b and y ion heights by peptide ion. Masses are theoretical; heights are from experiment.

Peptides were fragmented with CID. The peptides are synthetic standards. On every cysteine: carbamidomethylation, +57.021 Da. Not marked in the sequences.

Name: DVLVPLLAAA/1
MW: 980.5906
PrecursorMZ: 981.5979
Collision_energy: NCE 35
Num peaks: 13
328.187 1 b3
345.213 1 y4
427.255 3 b4
458.297 1 y5
524.308 1 b5
555.350 56 y6
637.392 4 b6
654.419 6 y7
750.476 34 b7
767.503 4 y8
821.513 73 b8
866.571 1 y9
892.550 100 b9

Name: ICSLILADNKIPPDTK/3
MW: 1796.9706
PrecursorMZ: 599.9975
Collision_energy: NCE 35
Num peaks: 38
182.097 1 y3^2
248.160 8 y2
274.122 9 b2
279.150 1 y5^2
335.692 1 y6^2
361.154 3 b3
363.187 2 y3
456.761 7 y8^2
460.240 2 y4
474.238 4 b4
514.275 2 y9^2
549.793 3 y10^2
557.293 22 y5
564.808 2 b10^2
587.322 21 b5
606.335 4 y11^2
621.350 3 b11^2
662.877 8 y12^2
670.377 5 y6
700.406 3 b6
718.403 2 b13^2
719.419 10 y13^2
762.935 100 y14^2
771.443 2 b7
775.916 6 b14^2
798.472 4 y7
826.440 3 b15^2
842.951 37 y15^2
886.470 1 b8
912.515 1 y8
1000.513 3 b9
1027.542 1 y9
1098.579 1 y10
1128.608 3 b10
1211.663 1 y11
1241.692 7 b11
1324.747 1 y12
1437.831 1 y13

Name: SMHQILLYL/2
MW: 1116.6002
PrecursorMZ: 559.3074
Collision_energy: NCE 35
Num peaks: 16
219.080 1 b2
295.165 50 y2
299.144 1 b5^2
356.139 1 b3
408.249 8 y3
412.228 2 b7^2
450.271 1 y7^2
493.760 100 b8^2
521.333 5 y4
597.281 6 b5
634.417 1 y5
710.365 17 b6
762.476 1 y6
823.449 69 b7
899.535 1 y7
986.513 14 b8

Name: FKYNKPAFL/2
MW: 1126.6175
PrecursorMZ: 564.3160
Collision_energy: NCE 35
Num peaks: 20
276.171 30 b2
277.142 3 b4^2
279.170 9 y2
341.190 1 b5^2
345.203 1 y6^2
350.207 1 y3
425.235 1 b7^2
439.234 11 b3
447.260 20 y4
490.782 34 y8^2
498.769 27 b8^2
553.277 4 b4
575.355 6 y5
681.372 14 b5
689.398 20 y6
778.425 1 b6
849.462 11 b7
852.461 100 y7
980.556 1 y8
996.530 2 b8

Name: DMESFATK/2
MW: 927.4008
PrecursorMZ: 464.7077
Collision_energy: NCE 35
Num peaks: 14
147.113 2 y1
247.075 33 b2
248.160 11 y2
277.153 1 y5^2
319.198 5 y3
341.674 2 y6^2
376.117 19 b3
407.194 5 y7^2
553.298 38 y5
610.218 1 b5
681.255 5 b6
682.341 100 y6
782.303 4 b7
813.381 1 y7

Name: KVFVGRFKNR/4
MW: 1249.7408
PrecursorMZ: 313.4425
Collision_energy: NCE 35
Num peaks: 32
139.757 1 y3^3
145.085 1 y2^2
175.119 7 y1
188.123 1 b3^2
188.780 1 y4^3
209.132 1 y3^2
228.171 1 b2
229.815 1 b6^3
237.657 1 b4^2
240.814 1 y5^3
259.821 3 y6^3
266.168 1 b5^2
278.838 1 b7^3
282.666 1 y4^2
289.162 10 y2
292.844 4 y7^3
321.536 1 b8^3
341.866 42 y8^3
359.550 2 b9^3
360.717 3 y5^2
374.889 79 y9^3
375.239 79 b3
389.228 100 y6^2
417.753 3 b7^2
438.762 47 y7^2
474.307 1 b4
481.800 2 b8^2
512.296 28 y8^2
531.329 1 b5
564.325 1 y4
720.426 1 y5
834.498 1 b7

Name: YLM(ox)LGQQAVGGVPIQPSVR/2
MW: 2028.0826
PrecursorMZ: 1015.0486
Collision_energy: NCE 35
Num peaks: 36
361.219 1 y3
424.190 1 b3
458.272 18 y4
537.274 1 b4
586.331 9 y5
590.346 1 y12^2
594.296 1 b5
654.375 1 y13^2
699.415 1 y6
722.354 2 b6
796.468 100 y7
803.457 1 y16^2
850.413 3 b7
876.975 2 y17^2
895.536 4 y8
921.450 5 b8
933.517 1 y18^2
952.557 7 y9
1009.579 12 y10
1020.518 2 b9
1077.540 4 b10
1108.647 7 y11
1134.561 3 b11
1179.684 5 y12
1233.630 61 b12
1307.743 3 y13
1330.682 1 b13
1435.802 1 y14
1443.766 8 b14
1492.823 2 y15
1571.825 19 b15
1605.907 1 y16
1668.878 1 b16
1752.943 1 y17
1755.910 1 b17
1854.978 2 b18

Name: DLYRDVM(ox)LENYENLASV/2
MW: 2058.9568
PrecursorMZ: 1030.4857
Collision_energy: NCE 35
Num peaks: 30
389.239 14 y4
392.182 3 b3
503.282 17 y5
511.752 7 b8^2
548.283 14 b4
576.274 7 b9^2
632.325 19 y6
633.295 28 b10^2
663.310 15 b5
714.827 6 b11^2
762.378 59 b6
779.348 27 b12^2
795.388 63 y7
836.370 47 b13^2
892.912 57 b14^2
909.413 92 b7
909.431 92 y8
916.430 41 y15^2
1022.498 83 b8
1038.474 8 y9
1151.540 100 b9
1151.558 100 y10
1265.583 22 b10
1298.593 15 y11
1397.662 24 y12
1428.646 31 b11
1512.689 2 y13
1557.689 14 b12
1671.732 7 b13
1784.816 6 b14

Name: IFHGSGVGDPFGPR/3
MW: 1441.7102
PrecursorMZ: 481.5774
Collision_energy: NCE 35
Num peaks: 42
136.589 1 y2^2
165.100 1 y3^2
175.119 1 y1
199.613 1 b3^2
228.124 1 b4^2
238.634 1 y4^2
261.160 1 b2
271.640 1 b5^2
272.172 2 y2
287.161 100 y5^2
300.150 1 b6^2
329.193 15 y3
344.674 5 y6^2
349.685 3 b7^2
373.185 5 y7^2
378.195 1 b8^2
398.219 1 b3
422.719 1 y8^2
435.709 80 b9^2
451.230 1 y9^2
455.240 1 b4
476.262 11 y4
484.235 1 b10^2
494.746 1 y10^2
523.257 1 y11^2
542.272 1 b5
557.769 5 b11^2
573.314 45 y5
586.280 4 b12^2
591.786 1 y12^2
599.294 1 b6
634.807 1 b13^2
665.320 1 y13^2
688.341 3 y6
698.362 9 b7
745.363 8 y7
755.383 4 b8
844.431 1 y8
870.410 30 b9
901.453 1 y9
967.463 1 b10
1171.553 1 b12

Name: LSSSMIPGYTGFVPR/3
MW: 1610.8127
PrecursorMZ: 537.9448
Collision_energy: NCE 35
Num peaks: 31
175.119 1 y1
186.124 1 y3^2
201.123 4 b2
259.658 3 y4^2
272.172 7 y2
288.155 3 b3
288.169 3 y5^2
338.692 16 y6^2
371.240 13 y3
375.187 1 b4
420.224 4 y7^2
448.735 2 y8^2
497.261 100 y9^2
506.228 9 b5
518.309 35 y4
553.803 16 y10^2
575.330 33 y5
619.312 41 b6
619.324 41 y11^2
662.840 2 y12^2
676.378 20 y6
706.356 6 y13^2
716.365 1 b7
773.386 1 b8
839.441 1 y7
896.462 1 y8
936.450 7 b9
993.515 1 y9
1037.497 2 b10
1094.519 1 b11
1241.587 1 b12

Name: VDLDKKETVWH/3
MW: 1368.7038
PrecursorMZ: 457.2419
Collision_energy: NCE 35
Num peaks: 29
156.077 6 y1
215.103 16 b2
221.116 1 y3^2
271.640 1 y4^2
286.158 1 b5^2
328.187 2 b3
336.161 1 y5^2
342.156 6 y2
350.205 1 b6^2
400.208 5 y6^2
414.727 7 b7^2
441.224 3 y3
443.214 12 b4
464.256 14 y7^2
465.251 4 b8^2
514.785 1 b9^2
521.769 18 y8^2
542.272 6 y4
571.309 1 b5
578.311 100 y9^2
607.824 3 b10^2
635.825 55 y10^2
671.315 4 y5
699.404 3 b6
799.410 4 y6
828.446 1 b7
927.505 1 y7
929.494 1 b8
1028.562 1 b9

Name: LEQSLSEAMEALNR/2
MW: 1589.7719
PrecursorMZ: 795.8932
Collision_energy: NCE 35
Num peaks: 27
243.134 2 b2
289.162 13 y2
371.193 5 b3
402.246 18 y3
458.225 5 b4
467.227 1 y8^2
473.283 35 y4
567.285 1 y10^2
571.309 24 b5
602.326 38 y5
658.341 11 b6
674.830 32 y12^2
733.366 35 y6
739.351 2 y13^2
787.383 29 b7
804.403 32 y7
858.420 12 b8
933.446 29 y8
989.461 13 b9
1020.478 100 y9
1118.503 20 b10
1133.562 11 y10
1189.541 16 b11
1220.594 17 y11
1302.625 15 b12
1348.653 3 y12
1416.667 5 b13